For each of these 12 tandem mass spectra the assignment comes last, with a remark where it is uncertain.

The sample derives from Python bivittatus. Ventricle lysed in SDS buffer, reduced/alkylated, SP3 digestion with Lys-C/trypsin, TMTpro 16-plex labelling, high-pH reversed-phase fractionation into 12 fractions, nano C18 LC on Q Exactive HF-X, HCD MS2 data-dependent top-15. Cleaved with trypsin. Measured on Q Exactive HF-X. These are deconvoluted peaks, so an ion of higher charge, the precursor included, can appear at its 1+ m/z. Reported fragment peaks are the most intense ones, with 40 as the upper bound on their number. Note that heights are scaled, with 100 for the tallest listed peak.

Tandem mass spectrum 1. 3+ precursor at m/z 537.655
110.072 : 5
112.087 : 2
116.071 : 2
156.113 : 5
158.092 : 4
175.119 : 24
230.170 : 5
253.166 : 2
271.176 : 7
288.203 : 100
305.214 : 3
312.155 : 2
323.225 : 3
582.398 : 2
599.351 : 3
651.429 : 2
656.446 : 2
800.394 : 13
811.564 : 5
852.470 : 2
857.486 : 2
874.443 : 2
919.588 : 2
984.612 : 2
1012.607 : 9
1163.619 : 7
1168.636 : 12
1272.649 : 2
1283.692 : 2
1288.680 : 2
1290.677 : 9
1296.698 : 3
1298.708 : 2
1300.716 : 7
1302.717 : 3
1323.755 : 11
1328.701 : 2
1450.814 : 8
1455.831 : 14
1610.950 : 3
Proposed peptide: [+304.2071]-K[+304.2071]GW[+31.9898]PVDIR
Probability: 90%
Next best: n/a
PTMs: a TMTpro tag on the N-terminus, a TMTpro tag on K1 and dioxidation on W3
Protein match: Aconitate hydratase, mitochondrial (ACO2, A0A9F2KV47)
Observed mass: 1609.943 Da
Interpreted peaks:
110.072 : 5 "?"
112.087 : 2 "immonium R-NH3"
116.071 : 2 "?"
156.113 : 5 "?"
158.092 : 4 "y1-NH3"
175.119 : 24 "y1"
230.170 : 5 "?"
253.166 : 2 "?"
271.176 : 7 "y2-NH3"
288.203 : 100 "y2"
305.214 : 3 "cleaved tag"
312.155 : 2 "PVD internal"
323.225 : 3 "?"
582.398 : 2 "?"
599.351 : 3 "y5"
651.429 : 2 "?"
656.446 : 2 "?"
800.394 : 13 "y6-NH3"
811.564 : 5 "?"
852.470 : 2 "?"
857.486 : 2 "?"
874.443 : 2 "y7"
919.588 : 2 "?"
984.612 : 2 "a3"
1012.607 : 9 "b3"
1163.619 : 7 "?"
1168.636 : 12 "?"
1272.649 : 2 "?"
1283.692 : 2 "?"
1288.680 : 2 "?"
1290.677 : 9 "?"
1296.698 : 3 "?"
1298.708 : 2 "?"
1300.716 : 7 "?"
1302.717 : 3 "?"
1323.755 : 11 "b6"
1328.701 : 2 "?"
1450.814 : 8 "?"
1455.831 : 14 "?"
1610.950 : 3 "precursor"

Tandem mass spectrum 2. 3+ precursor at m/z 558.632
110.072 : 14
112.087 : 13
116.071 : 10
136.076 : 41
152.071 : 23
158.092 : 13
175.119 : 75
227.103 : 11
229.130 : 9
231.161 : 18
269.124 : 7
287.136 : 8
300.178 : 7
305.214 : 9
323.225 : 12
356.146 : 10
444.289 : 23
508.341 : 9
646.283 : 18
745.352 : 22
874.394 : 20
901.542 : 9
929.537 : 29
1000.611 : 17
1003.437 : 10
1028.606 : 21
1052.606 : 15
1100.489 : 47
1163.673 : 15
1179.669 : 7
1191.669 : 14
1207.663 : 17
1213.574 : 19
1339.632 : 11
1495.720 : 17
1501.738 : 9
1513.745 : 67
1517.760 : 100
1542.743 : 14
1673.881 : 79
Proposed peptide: none found
Observed mass: 1672.874 Da

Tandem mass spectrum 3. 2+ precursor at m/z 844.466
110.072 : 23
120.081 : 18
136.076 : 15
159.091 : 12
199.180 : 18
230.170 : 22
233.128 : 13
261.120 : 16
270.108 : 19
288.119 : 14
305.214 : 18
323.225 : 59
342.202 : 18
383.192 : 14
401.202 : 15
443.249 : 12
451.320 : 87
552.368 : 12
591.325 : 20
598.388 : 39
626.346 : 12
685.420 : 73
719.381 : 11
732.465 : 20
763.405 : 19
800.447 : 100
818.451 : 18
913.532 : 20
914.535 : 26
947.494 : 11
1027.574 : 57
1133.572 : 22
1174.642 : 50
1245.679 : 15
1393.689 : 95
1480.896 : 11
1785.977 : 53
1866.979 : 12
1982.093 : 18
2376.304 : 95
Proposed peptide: LLDTAFNLDSFK[+304.2071]
Probability: 99%
Next best: n/a
PTMs: a TMTpro tag on K12
Protein match: 2-oxoglutarate dehydrogenase complex component E1 (OGDH, A0A9F2NUW0)
Observed mass: 1686.917 Da
Interpreted peaks:
110.072 : 23 "?"
120.081 : 18 "immonium F"
136.076 : 15 "?"
159.091 : 12 "?"
199.180 : 18 "a2"
230.170 : 22 "?"
233.128 : 13 "?"
261.120 : 16 "?"
270.108 : 19 "DTA-H2O internal"
288.119 : 14 "DTA internal"
305.214 : 18 "cleaved tag"
323.225 : 59 "?"
342.202 : 18 "b3"
383.192 : 14 "?"
401.202 : 15 "LDTA internal"
443.249 : 12 "b4"
451.320 : 87 "y1"
552.368 : 12 "?"
591.325 : 20 "?"
598.388 : 39 "y2"
626.346 : 12 "?"
685.420 : 73 "y3"
719.381 : 11 "?"
732.465 : 20 "?"
763.405 : 19 "?"
800.447 : 100 "y4"
818.451 : 18 "?"
913.532 : 20 "y5"
914.535 : 26 "?"
947.494 : 11 "?"
1027.574 : 57 "y6"
1133.572 : 22 "?"
1174.642 : 50 "y7"
1245.679 : 15 "y8"
1393.689 : 95 "?"
1480.896 : 11 "?"
1785.977 : 53 "?"
1866.979 : 12 "?"
1982.093 : 18 "?"
2376.304 : 95 "?"

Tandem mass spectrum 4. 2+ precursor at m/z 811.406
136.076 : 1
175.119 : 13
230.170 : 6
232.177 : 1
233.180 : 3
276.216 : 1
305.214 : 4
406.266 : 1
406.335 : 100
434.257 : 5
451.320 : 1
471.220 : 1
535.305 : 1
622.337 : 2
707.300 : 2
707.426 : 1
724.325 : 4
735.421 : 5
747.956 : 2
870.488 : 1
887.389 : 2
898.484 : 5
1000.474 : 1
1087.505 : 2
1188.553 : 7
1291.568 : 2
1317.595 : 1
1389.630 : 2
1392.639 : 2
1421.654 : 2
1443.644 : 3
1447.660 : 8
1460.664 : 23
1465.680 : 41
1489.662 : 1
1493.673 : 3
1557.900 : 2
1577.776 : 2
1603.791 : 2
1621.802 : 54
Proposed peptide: [+304.2071]-ETSLYYGP[+15.9949]TDR
Probability: 45%
Next best: something else (55%)
Observed mass: 1620.797 Da
Interpreted peaks:
136.076 : 1 "immonium Y"
175.119 : 13 "y1"
230.170 : 6 "?"
232.177 : 1 "?"
233.180 : 3 "?"
276.216 : 1 "?"
305.214 : 4 "cleaved tag"
406.266 : 1 "a1"
406.335 : 100 "?"
434.257 : 5 "b1"
451.320 : 1 "?"
471.220 : 1 "?"
535.305 : 1 "b2"
622.337 : 2 "b3"
707.300 : 2 "y6-NH3"
707.426 : 1 "a4"
724.325 : 4 "y6"
735.421 : 5 "b4"
747.956 : 2 "?"
870.488 : 1 "a5"
887.389 : 2 "y7"
898.484 : 5 "b5"
1000.474 : 1 "y8"
1087.505 : 2 "y9"
1188.553 : 7 "y10"
1291.568 : 2 "?"
1317.595 : 1 "?"
1389.630 : 2 "?"
1392.639 : 2 "?"
1421.654 : 2 "?"
1443.644 : 3 "?"
1447.660 : 8 "?"
1460.664 : 23 "?"
1465.680 : 41 "?"
1489.662 : 1 "?"
1493.673 : 3 "?"
1557.900 : 2 "?"
1577.776 : 2 "?"
1603.791 : 2 "?"
1621.802 : 54 "precursor"

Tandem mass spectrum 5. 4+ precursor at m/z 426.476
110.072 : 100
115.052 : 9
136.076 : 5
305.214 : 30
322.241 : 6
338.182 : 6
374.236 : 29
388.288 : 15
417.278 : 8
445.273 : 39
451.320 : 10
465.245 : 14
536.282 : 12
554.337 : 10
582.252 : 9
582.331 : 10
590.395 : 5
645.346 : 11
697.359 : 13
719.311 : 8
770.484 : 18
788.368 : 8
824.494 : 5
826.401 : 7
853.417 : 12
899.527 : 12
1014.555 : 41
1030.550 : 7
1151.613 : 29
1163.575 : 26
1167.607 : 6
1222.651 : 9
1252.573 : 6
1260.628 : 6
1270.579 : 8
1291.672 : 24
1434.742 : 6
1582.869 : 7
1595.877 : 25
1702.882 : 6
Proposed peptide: [+304.2071]-C[+57.0215]AH[+15.9949]DEYRK[+304.2071]
Probability: 65%
Next best: something else (35%)
Observed mass: 1701.875 Da
Interpreted peaks:
110.072 : 100 "immonium H"
115.052 : 9 "?"
136.076 : 5 "immonium Y"
305.214 : 30 "cleaved tag"
322.241 : 6 "?"
338.182 : 6 "?"
374.236 : 29 "?"
388.288 : 15 "?"
417.278 : 8 "?"
445.273 : 39 "?"
451.320 : 10 "y1"
465.245 : 14 "b1"
536.282 : 12 "b2"
554.337 : 10 "?"
582.252 : 9 "?"
582.331 : 10 "?"
590.395 : 5 "y2-NH3"
645.346 : 11 "?"
697.359 : 13 "?"
719.311 : 8 "?"
770.484 : 18 "y3"
788.368 : 8 "?"
824.494 : 5 "?"
826.401 : 7 "?"
853.417 : 12 "?"
899.527 : 12 "y4"
1014.555 : 41 "y5"
1030.550 : 7 "?"
1151.613 : 29 "?"
1163.575 : 26 "?"
1167.607 : 6 "y6"
1222.651 : 9 "?"
1252.573 : 6 "b7"
1260.628 : 6 "?"
1270.579 : 8 "?"
1291.672 : 24 "?"
1434.742 : 6 "?"
1582.869 : 7 "?"
1595.877 : 25 "?"
1702.882 : 6 "precursor"

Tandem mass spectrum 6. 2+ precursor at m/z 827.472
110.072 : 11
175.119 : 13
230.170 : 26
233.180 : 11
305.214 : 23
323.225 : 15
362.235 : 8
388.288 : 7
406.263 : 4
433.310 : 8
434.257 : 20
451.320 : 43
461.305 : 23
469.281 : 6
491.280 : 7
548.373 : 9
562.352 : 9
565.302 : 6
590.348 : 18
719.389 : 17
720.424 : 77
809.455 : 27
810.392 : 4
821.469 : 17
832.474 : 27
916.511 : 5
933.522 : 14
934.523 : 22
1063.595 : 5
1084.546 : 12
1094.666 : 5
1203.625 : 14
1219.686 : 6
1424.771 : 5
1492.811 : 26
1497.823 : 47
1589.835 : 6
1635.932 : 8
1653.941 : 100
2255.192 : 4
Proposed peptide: [+304.2071]-EGVELTPGDK[+304.2071] picked at isotope +1
Probability: 99%
Next best: n/a
PTMs: a TMTpro tag on the N-terminus and a TMTpro tag on K10
Protein match: non-specific serine/threonine protein kinase (LOC103055966, A0A9F2RC33)
Observed mass: 1652.929 Da (M+1 peak)
Interpreted peaks:
110.072 : 11 "?"
175.119 : 13 "?"
230.170 : 26 "?"
233.180 : 11 "?"
305.214 : 23 "cleaved tag"
323.225 : 15 "?"
362.235 : 8 "?"
388.288 : 7 "?"
406.263 : 4 "a1"
433.310 : 8 "y1-H2O"
434.257 : 20 "b1"
451.320 : 43 "y1"
461.305 : 23 "?"
469.281 : 6 "?"
491.280 : 7 "b2"
548.373 : 9 "?"
562.352 : 9 "a3"
565.302 : 6 "?"
590.348 : 18 "b3"
719.389 : 17 "b4"
720.424 : 77 "y4"
809.455 : 27 "?"
810.392 : 4 "?"
821.469 : 17 "y5"
832.474 : 27 "b5"
916.511 : 5 "?"
933.522 : 14 "b6"
934.523 : 22 "b6+i"
1063.595 : 5 "y7"
1084.546 : 12 "?"
1094.666 : 5 "?"
1203.625 : 14 "?"
1219.686 : 6 "y9"
1424.771 : 5 "?"
1492.811 : 26 "?"
1497.823 : 47 "?"
1589.835 : 6 "?"
1635.932 : 8 "?"
1653.941 : 100 "?"
2255.192 : 4 "?"

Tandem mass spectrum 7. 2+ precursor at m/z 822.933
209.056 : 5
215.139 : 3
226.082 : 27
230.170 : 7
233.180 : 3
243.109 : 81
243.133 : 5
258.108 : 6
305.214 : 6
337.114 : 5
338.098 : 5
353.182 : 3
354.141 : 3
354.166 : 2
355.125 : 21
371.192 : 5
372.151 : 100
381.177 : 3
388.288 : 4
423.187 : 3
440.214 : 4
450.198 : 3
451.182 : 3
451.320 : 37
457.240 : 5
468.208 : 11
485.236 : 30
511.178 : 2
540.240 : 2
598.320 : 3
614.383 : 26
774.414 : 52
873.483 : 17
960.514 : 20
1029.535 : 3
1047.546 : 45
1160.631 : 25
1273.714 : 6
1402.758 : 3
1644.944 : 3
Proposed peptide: NQEIISSVC[+57.0215]YK[+304.2071]
Probability: 99%
Next best: n/a
PTMs: carbamidomethylation on C9 and a TMTpro tag on K11
Protein match: Nebulette isoform X1 (NEBL, A0A9F2NVJ8)
Observed mass: 1643.851 Da
Interpreted peaks:
209.056 : 5 "?"
215.139 : 3 "EI-CO internal"
226.082 : 27 "b2-NH3"
230.170 : 7 "?"
233.180 : 3 "?"
243.109 : 81 "b2"
243.133 : 5 "EI internal"
258.108 : 6 "QE internal"
305.214 : 6 "cleaved tag"
337.114 : 5 "?"
338.098 : 5 "?"
353.182 : 3 "QEI-H2O internal"
354.141 : 3 "b3-H2O"
354.166 : 2 "?"
355.125 : 21 "b3-NH3"
371.192 : 5 "QEI internal"
372.151 : 100 "b3"
381.177 : 3 "?"
388.288 : 4 "?"
423.187 : 3 "?"
440.214 : 4 "?"
450.198 : 3 "?"
451.182 : 3 "?"
451.320 : 37 "y1"
457.240 : 5 "a4"
468.208 : 11 "b4-NH3"
485.236 : 30 "b4"
511.178 : 2 "?"
540.240 : 2 "?"
598.320 : 3 "b5"
614.383 : 26 "y2"
774.414 : 52 "y3"
873.483 : 17 "y4"
960.514 : 20 "y5"
1029.535 : 3 "y6-H2O"
1047.546 : 45 "y6"
1160.631 : 25 "y7"
1273.714 : 6 "y8"
1402.758 : 3 "y9"
1644.944 : 3 "?"

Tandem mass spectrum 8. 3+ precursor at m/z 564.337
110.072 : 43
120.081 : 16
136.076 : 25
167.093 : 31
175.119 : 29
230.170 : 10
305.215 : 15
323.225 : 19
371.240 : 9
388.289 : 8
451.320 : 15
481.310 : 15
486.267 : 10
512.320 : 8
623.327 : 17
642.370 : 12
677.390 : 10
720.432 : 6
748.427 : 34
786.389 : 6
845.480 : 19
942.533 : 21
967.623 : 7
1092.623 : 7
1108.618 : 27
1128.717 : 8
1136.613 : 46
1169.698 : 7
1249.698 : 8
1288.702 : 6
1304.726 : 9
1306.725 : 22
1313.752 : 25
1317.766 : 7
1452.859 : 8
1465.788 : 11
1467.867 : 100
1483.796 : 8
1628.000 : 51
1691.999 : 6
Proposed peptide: unidentified
Observed mass: 1689.989 Da

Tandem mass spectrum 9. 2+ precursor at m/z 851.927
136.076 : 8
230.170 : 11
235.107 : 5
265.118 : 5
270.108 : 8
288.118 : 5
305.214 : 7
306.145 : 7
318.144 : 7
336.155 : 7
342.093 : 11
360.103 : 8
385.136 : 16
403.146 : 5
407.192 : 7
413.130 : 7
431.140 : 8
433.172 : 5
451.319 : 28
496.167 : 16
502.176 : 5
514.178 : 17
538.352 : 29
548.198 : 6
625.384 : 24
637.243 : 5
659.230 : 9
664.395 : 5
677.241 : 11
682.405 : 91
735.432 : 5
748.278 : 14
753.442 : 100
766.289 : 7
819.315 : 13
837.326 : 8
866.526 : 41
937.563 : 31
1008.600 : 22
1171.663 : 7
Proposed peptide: EDDATYAAIAGSSK[+304.2071]
Probability: 99%
Next best: n/a
PTMs: a TMTpro tag on K14
Protein match: Myosin-binding protein C, cardiac-type-like (LOC103067958, A0A9F2R9T7)
Observed mass: 1701.839 Da
Interpreted peaks:
136.076 : 8 "immonium Y"
230.170 : 11 "?"
235.107 : 5 "YA internal"
265.118 : 5 "TY internal"
270.108 : 8 "DAT-H2O internal"
288.118 : 5 "DAT internal"
305.214 : 7 "cleaved tag"
306.145 : 7 "YAA internal"
318.144 : 7 "ATY-H2O internal"
336.155 : 7 "ATY internal"
342.093 : 11 "b3-H2O"
360.103 : 8 "b3"
385.136 : 16 "?"
403.146 : 5 "a4"
407.192 : 7 "ATYA internal"
413.130 : 7 "b4-H2O"
431.140 : 8 "b4"
433.172 : 5 "?"
451.319 : 28 "y1"
496.167 : 16 "?"
502.176 : 5 "?"
514.178 : 17 "b5-H2O"
538.352 : 29 "y2"
548.198 : 6 "?"
625.384 : 24 "y3"
637.243 : 5 "?"
659.230 : 9 "?"
664.395 : 5 "y4-H2O"
677.241 : 11 "b6-H2O"
682.405 : 91 "y4"
735.432 : 5 "y5-H2O"
748.278 : 14 "b7-H2O"
753.442 : 100 "y5"
766.289 : 7 "b7"
819.315 : 13 "b8-H2O"
837.326 : 8 "b8"
866.526 : 41 "y6"
937.563 : 31 "y7"
1008.600 : 22 "y8"
1171.663 : 7 "y9"

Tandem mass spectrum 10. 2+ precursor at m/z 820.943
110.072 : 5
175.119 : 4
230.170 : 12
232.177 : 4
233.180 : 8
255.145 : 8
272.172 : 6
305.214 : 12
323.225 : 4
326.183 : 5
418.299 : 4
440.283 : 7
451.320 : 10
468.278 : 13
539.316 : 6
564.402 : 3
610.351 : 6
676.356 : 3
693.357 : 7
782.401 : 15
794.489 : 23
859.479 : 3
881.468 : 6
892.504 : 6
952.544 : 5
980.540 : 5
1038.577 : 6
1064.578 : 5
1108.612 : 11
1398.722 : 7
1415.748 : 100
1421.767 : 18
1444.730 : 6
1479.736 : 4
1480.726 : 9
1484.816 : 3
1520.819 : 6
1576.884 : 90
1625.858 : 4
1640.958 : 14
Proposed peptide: [+304.2071]-YAAGDVVM[+15.9949]IQPR picked at isotope +1
Probability: 95%
Next best: n/a
PTMs: a TMTpro tag on the N-terminus and oxidation on M8
Protein match: NADPH-dependent diflavin oxidoreductase 1 (NDOR1, A0A9F5ILT5)
Observed mass: 1639.871 Da (M+1 peak)
Interpreted peaks:
110.072 : 5 "?"
175.119 : 4 "y1"
230.170 : 12 "?"
232.177 : 4 "?"
233.180 : 8 "?"
255.145 : 8 "y2-NH3"
272.172 : 6 "y2"
305.214 : 12 "cleaved tag"
323.225 : 4 "?"
326.183 : 5 "?"
418.299 : 4 "?"
440.283 : 7 "a1"
451.320 : 10 "?"
468.278 : 13 "b1"
539.316 : 6 "b2"
564.402 : 3 "?"
610.351 : 6 "b3"
676.356 : 3 "?"
693.357 : 7 "?"
782.401 : 15 "b5"
794.489 : 23 "y7-CH4SO"
859.479 : 3 "?"
881.468 : 6 "b6"
892.504 : 6 "?"
952.544 : 5 "a7"
980.540 : 5 "b7"
1038.577 : 6 "?"
1064.578 : 5 "?"
1108.612 : 11 "y11-CH4SO"
1398.722 : 7 "?"
1415.748 : 100 "?"
1421.767 : 18 "?"
1444.730 : 6 "?"
1479.736 : 4 "?"
1480.726 : 9 "?"
1484.816 : 3 "?"
1520.819 : 6 "?"
1576.884 : 90 "?"
1625.858 : 4 "?"
1640.958 : 14 "?"

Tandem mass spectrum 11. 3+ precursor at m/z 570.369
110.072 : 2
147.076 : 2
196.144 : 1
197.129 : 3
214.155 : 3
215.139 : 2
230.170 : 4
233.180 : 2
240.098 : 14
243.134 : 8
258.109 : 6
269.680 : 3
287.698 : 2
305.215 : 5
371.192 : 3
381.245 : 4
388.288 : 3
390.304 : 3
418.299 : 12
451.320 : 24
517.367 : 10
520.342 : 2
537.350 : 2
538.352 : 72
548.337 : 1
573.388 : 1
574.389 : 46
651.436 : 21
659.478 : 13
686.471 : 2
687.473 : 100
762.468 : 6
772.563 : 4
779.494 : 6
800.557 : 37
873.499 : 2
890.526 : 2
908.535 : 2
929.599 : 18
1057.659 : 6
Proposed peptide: [+304.2071]-LVGLIEQLSK[+304.2071] picked at isotope +1
Probability: 99%
Next best: n/a
PTMs: a TMTpro tag on the N-terminus and a TMTpro tag on K10
Protein match: RAD50-interacting protein 1 (RINT1, A0A9F5IK39)
Observed mass: 1708.085 Da (M+1 peak)
Interpreted peaks:
110.072 : 2 "?"
147.076 : 2 "?"
196.144 : 1 "?"
197.129 : 3 "?"
214.155 : 3 "?"
215.139 : 2 "IE-CO internal"
230.170 : 4 "?"
233.180 : 2 "?"
240.098 : 14 "EQ-H2O internal"
243.134 : 8 "IE internal"
258.109 : 6 "EQ internal"
269.680 : 3 "y2^2"
287.698 : 2 "?"
305.215 : 5 "cleaved tag"
371.192 : 3 "IEQ internal"
381.245 : 4 "y4-H2O^2"
388.288 : 3 "?"
390.304 : 3 "a1"
418.299 : 12 "b1"
451.320 : 24 "y1"
517.367 : 10 "b2"
520.342 : 2 "y2-H2O"
537.350 : 2 "?"
538.352 : 72 "y2"
548.337 : 1 "?"
573.388 : 1 "?"
574.389 : 46 "b3"
651.436 : 21 "y3"
659.478 : 13 "a4"
686.471 : 2 "?"
687.473 : 100 "b4"
762.468 : 6 "y4-NH3"
772.563 : 4 "a5"
779.494 : 6 "y4"
800.557 : 37 "b5"
873.499 : 2 "?"
890.526 : 2 "y5-H2O"
908.535 : 2 "y5"
929.599 : 18 "b6"
1057.659 : 6 "b7"

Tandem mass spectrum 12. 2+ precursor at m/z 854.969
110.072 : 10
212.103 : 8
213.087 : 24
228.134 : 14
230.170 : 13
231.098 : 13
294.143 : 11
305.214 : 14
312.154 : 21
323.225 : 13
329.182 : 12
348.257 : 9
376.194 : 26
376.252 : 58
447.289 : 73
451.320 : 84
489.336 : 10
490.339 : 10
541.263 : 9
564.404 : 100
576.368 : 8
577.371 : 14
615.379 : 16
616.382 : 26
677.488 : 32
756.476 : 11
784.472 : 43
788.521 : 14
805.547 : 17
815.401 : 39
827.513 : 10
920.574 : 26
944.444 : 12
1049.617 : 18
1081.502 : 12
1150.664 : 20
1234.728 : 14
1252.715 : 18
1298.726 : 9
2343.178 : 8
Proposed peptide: ETVQTTEDQILK[+304.2071]
Probability: 99%
Next best: n/a
PTMs: a TMTpro tag on K12
Protein match: Vinculin (VCL, A0A9F2N7E9)
Observed mass: 1707.923 Da
Interpreted peaks:
110.072 : 10 "?"
212.103 : 8 "?"
213.087 : 24 "b2-H2O"
228.134 : 14 "VQ internal"
230.170 : 13 "?"
231.098 : 13 "b2"
294.143 : 11 "?"
305.214 : 14 "cleaved tag"
312.154 : 21 "b3-H2O"
323.225 : 13 "?"
329.182 : 12 "TVQ internal"
348.257 : 9 "?"
376.194 : 26 "?"
376.252 : 58 "?"
447.289 : 73 "?"
451.320 : 84 "y1"
489.336 : 10 "?"
490.339 : 10 "?"
541.263 : 9 "b5-H2O"
564.404 : 100 "y2"
576.368 : 8 "?"
577.371 : 14 "?"
615.379 : 16 "?"
616.382 : 26 "?"
677.488 : 32 "y3"
756.476 : 11 "?"
784.472 : 43 "?"
788.521 : 14 "y4-NH3"
805.547 : 17 "y4"
815.401 : 39 "?"
827.513 : 10 "?"
920.574 : 26 "y5"
944.444 : 12 "?"
1049.617 : 18 "y6"
1081.502 : 12 "?"
1150.664 : 20 "y7"
1234.728 : 14 "?"
1252.715 : 18 "?"
1298.726 : 9 "?"
2343.178 : 8 "?"